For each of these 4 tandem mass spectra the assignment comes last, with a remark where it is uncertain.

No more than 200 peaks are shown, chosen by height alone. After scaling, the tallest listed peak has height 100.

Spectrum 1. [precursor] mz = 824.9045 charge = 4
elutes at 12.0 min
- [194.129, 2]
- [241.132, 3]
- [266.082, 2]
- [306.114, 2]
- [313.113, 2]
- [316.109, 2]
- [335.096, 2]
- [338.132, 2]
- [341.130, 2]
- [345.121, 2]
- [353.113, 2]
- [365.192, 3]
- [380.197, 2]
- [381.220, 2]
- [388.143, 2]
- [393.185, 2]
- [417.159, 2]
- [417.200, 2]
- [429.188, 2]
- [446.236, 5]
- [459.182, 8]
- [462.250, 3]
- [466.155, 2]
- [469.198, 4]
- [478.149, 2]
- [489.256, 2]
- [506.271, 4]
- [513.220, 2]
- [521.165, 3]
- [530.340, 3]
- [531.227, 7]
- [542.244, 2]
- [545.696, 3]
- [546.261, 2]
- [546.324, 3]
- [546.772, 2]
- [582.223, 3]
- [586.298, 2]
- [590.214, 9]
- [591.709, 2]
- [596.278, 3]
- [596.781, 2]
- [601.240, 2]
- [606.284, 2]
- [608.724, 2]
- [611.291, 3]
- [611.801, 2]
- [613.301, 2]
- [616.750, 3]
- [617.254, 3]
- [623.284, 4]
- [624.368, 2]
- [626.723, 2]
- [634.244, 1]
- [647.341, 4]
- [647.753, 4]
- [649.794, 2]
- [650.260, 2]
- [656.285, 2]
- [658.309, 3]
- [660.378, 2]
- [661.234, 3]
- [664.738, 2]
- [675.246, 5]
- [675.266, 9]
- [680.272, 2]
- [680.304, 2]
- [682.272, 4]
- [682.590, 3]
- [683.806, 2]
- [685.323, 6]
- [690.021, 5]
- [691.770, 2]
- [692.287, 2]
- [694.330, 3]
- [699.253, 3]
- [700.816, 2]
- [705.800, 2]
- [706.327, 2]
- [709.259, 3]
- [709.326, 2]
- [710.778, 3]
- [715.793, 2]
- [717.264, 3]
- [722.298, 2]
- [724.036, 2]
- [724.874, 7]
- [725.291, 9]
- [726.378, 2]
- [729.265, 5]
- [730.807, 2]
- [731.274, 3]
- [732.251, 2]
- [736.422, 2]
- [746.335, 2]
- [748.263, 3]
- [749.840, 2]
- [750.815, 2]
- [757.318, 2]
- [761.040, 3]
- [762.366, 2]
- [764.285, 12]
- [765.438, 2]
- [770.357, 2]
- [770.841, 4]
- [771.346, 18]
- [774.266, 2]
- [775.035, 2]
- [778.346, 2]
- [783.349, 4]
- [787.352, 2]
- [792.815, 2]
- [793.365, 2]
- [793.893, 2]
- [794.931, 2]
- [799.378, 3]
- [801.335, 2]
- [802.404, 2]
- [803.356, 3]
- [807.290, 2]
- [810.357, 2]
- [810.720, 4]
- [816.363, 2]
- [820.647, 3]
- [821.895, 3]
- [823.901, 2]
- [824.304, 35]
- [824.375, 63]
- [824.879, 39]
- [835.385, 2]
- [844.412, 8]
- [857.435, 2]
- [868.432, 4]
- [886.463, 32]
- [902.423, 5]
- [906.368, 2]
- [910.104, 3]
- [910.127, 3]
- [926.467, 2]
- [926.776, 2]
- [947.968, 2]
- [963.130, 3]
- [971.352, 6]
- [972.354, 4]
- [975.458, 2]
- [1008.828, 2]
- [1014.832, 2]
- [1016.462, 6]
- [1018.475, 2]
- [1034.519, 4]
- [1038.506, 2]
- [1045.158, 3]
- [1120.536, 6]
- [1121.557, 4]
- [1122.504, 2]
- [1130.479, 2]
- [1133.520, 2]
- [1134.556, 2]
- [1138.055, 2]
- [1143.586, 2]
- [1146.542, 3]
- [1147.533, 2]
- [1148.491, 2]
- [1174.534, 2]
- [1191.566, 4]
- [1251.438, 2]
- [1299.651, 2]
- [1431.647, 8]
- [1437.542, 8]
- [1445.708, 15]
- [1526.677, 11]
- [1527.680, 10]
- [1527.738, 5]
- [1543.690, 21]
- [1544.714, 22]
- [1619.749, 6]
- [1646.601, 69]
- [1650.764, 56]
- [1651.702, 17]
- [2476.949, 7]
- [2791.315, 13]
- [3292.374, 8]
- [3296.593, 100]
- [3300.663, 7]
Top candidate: PSAHLPAGHHSEPAKPVHSQSQPNFSSYSSK
Probability: 45%
Fragment matches: 365.19: a_4; 393.19: b_4; 506.27: b_5; 546.77: b_11^2; 611.29: b_12^2; 658.31: y_6; 680.30: y_12^2; 761.04: b_22^3; 783.35: y_14-H2O^2; 787.35: y_7-H2O; 820.65: p-NH3^4; 857.44: b_17^2; 868.43: b_9; 1016.46: y_9; 1038.51: y_19^2; 1146.54: y_21^2; 2791.32: y_26; 3296.59: p

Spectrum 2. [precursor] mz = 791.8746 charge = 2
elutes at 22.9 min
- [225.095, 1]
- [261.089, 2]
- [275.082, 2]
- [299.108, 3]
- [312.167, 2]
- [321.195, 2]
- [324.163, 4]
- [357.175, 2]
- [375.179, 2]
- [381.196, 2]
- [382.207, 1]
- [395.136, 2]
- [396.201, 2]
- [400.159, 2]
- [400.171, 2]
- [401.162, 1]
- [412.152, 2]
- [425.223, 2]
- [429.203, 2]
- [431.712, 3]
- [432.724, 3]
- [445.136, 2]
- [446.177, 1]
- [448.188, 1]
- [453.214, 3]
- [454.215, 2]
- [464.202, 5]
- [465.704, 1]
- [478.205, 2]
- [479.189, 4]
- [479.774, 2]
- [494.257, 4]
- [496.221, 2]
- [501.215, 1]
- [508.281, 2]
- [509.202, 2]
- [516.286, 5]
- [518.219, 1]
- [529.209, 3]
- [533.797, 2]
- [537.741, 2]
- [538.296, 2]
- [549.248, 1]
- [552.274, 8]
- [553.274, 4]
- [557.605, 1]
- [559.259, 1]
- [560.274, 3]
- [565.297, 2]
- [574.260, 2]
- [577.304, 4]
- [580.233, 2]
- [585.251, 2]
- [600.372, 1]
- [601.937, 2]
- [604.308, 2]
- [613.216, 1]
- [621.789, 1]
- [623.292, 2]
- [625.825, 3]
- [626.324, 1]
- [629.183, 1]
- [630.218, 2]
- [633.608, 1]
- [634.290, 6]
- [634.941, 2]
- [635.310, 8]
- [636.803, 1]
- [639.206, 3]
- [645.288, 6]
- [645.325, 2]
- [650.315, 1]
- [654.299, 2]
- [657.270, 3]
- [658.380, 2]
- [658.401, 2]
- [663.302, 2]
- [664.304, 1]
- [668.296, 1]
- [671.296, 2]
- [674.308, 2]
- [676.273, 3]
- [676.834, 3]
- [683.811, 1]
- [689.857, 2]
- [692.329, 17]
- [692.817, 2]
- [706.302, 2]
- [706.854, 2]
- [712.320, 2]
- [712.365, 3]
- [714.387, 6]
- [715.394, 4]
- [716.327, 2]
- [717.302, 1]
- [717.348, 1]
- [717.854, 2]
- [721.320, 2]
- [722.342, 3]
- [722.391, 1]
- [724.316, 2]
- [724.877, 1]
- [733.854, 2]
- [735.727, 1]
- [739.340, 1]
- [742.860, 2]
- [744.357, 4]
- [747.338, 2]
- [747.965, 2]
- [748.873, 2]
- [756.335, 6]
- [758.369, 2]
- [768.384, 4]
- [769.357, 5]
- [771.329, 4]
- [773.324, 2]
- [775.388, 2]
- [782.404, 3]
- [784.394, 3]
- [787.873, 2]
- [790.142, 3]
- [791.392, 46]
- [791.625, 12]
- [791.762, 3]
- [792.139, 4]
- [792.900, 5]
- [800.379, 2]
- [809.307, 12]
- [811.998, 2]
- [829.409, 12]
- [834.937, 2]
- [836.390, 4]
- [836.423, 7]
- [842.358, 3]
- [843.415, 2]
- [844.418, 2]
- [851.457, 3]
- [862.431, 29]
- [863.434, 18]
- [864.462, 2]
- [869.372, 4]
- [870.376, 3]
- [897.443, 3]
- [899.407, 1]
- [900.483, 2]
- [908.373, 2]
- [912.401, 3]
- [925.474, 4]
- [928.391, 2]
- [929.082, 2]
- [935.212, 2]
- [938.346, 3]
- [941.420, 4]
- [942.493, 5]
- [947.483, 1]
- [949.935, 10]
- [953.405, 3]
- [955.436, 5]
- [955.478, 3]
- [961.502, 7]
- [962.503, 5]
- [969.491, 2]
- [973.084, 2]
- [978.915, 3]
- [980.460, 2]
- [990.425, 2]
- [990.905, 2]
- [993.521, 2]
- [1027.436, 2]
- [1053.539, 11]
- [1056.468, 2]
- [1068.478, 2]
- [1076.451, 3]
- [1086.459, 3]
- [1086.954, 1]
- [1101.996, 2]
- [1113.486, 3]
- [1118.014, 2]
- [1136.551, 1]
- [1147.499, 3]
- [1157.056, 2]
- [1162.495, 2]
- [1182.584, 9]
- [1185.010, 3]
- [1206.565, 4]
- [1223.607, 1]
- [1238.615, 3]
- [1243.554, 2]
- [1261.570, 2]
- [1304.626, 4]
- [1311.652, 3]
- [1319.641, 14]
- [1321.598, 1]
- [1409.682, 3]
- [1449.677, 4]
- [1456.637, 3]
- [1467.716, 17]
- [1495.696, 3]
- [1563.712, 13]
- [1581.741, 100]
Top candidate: DFHEGAVNFGPTYK picked at isotope +1
Probability: 90%
Stretches of unproven order: G5-A6, P11-K14
Fragment matches: 400.16: b_3; 508.28: y_4; 529.21: b_4; 537.74: b_10^2; 565.30: y_5; 657.27: b_6; 712.37: y_6; 733.85: y_13^2; 756.34: b_7; 925.47: y_8; 1053.54: y_10; 1056.47: b_10-H2O; 1182.58: y_11; 1319.64: y_12; 1449.68: y_13-NH3; 1581.74: p

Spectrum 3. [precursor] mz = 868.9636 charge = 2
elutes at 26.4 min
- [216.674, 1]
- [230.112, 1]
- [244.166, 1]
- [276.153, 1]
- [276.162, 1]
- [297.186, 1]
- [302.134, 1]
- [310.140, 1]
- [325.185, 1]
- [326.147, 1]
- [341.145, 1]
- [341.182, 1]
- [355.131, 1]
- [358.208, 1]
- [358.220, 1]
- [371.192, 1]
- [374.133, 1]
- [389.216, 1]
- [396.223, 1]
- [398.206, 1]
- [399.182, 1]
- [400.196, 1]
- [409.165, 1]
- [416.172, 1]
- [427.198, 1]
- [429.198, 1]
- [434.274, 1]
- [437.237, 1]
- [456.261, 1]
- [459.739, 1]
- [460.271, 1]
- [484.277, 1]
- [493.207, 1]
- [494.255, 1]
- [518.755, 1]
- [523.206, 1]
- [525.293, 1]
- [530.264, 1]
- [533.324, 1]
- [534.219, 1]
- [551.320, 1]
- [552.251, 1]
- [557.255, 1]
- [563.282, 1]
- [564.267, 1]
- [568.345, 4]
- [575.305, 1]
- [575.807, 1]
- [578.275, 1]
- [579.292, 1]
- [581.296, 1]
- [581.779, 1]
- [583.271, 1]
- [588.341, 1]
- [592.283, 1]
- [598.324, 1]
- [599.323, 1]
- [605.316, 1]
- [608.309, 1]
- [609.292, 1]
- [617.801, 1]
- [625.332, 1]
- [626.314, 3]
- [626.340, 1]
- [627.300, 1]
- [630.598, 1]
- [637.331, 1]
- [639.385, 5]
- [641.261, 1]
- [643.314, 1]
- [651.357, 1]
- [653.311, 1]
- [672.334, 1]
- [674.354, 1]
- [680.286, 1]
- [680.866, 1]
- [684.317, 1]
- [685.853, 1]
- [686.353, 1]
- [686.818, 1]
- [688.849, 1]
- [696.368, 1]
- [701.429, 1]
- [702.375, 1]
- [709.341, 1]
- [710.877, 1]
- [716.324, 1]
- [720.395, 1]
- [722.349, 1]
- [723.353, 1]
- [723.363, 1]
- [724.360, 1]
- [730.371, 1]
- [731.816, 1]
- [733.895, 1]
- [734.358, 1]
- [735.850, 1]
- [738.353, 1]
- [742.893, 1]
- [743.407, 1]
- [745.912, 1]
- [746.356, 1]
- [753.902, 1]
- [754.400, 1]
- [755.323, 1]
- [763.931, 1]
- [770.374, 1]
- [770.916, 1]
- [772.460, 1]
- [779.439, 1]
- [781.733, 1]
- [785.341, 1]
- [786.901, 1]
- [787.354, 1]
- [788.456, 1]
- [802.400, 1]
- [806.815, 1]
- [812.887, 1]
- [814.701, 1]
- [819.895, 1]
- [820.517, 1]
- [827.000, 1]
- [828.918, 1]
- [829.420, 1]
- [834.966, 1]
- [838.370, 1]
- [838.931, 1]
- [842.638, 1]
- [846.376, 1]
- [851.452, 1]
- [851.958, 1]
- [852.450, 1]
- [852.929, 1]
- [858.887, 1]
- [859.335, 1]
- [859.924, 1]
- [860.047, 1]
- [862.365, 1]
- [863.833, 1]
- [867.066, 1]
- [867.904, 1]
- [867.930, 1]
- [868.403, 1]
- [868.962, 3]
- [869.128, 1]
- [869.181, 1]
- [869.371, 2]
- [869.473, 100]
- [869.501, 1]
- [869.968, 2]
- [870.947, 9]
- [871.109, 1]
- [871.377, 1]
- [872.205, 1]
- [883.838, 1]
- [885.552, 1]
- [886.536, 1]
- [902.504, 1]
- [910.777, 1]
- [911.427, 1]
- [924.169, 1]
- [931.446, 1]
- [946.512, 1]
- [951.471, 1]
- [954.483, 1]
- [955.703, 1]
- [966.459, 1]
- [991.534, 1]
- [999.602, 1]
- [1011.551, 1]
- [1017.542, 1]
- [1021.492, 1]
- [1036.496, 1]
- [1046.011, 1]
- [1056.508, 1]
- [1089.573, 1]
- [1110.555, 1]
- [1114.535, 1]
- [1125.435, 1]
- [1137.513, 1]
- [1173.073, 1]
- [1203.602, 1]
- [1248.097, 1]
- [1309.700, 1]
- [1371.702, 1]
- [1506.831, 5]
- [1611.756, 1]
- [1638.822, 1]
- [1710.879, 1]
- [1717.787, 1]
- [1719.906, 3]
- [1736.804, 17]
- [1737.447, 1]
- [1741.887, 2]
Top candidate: TEPT[-18.0106]AQQNLALQLAEK
Probability: 30%
Fragment matches: 276.15: y_2; 310.14: b_3-H2O; 434.27: y_8-H2O^2; 588.34: y_5; 592.28: b_6-H2O; 701.43: y_6; 738.35: b_7; 753.90: y_14^2; 772.46: y_7; 885.55: y_8; 999.60: y_9; 1036.50: b_10; 1309.70: y_12-NH3; 1506.83: y_14

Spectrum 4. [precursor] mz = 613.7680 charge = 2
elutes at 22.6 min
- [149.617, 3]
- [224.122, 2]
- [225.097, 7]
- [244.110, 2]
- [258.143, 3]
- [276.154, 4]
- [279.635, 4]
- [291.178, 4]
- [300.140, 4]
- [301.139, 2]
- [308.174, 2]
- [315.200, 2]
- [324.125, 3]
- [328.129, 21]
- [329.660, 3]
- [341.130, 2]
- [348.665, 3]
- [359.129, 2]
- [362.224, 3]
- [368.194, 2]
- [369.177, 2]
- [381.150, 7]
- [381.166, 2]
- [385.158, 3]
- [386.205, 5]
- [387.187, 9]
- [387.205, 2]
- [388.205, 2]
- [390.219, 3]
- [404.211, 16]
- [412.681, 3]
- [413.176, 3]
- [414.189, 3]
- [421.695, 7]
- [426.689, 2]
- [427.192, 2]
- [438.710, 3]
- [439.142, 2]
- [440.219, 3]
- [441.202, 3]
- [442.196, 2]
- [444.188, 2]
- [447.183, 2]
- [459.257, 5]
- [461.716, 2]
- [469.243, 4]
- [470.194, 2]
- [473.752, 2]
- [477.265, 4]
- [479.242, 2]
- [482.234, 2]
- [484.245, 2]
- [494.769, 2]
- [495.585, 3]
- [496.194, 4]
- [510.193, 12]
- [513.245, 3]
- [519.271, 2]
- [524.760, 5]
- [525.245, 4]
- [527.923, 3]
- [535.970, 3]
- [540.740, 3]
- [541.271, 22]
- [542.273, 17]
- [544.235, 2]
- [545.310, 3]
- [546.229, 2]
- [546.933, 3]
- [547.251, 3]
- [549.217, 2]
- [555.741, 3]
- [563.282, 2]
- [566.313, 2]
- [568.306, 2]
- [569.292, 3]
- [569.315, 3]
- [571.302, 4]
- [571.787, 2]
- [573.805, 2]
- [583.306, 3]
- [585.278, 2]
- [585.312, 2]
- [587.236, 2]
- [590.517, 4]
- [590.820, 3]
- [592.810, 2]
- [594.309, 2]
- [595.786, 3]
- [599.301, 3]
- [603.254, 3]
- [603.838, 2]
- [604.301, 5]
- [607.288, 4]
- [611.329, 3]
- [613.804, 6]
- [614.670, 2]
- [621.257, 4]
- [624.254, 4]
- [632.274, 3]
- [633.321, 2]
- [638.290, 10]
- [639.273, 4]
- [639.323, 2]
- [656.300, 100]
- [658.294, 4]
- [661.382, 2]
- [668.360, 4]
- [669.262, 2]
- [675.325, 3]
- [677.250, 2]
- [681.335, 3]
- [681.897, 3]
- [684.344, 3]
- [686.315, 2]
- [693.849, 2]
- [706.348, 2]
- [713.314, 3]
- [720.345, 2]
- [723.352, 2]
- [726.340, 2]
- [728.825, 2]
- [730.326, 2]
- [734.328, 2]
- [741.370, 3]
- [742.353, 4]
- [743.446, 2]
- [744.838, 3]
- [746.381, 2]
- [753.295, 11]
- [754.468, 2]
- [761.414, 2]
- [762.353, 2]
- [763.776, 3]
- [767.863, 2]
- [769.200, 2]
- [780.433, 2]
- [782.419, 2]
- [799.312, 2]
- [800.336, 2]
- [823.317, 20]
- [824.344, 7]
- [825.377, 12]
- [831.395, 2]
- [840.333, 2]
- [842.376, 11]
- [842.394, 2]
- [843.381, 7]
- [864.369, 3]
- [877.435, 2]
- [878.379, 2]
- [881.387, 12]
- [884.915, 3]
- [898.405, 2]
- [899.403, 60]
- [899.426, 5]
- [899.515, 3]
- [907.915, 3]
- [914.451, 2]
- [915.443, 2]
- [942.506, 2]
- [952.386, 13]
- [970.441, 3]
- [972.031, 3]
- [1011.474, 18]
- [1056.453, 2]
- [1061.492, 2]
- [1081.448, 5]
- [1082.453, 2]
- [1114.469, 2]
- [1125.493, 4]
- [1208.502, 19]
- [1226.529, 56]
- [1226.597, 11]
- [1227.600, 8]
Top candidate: C[+39.9949]ALGWDHQEK
Probability: 70%
Fragment matches: 258.14: y_2-H2O; 276.15: y_2; 300.14: a_3; 328.13: b_3; 381.15: internal DHQ; 385.16: b_4; 386.21: y_3-H2O; 387.19: y_3-NH3; 387.21: y_3-H2O iso1; 404.21: y_3; 412.68: y_6-H2O^2; 413.18: y_6-NH3^2; 421.70: y_6^2; 441.20: y_7-H2O^2; 496.19: internal GWDH; 510.19: internal DHQE; 541.27: y_4; 638.29: y_5-H2O; 639.27: y_5-NH3; 656.30: y_5; 823.32: b_7; 842.38: y_6; 843.38: y_6 iso1; 881.39: y_7-H2O; 899.40: y_7; 1226.53: p

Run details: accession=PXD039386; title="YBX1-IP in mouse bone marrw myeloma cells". The biological source of the sample is Mus musculus. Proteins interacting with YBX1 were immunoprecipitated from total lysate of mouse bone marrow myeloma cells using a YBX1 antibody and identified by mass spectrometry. Enzymatic digestion was performed using trypsin. Data were collected with CID fragmentation on Q Exactive HF.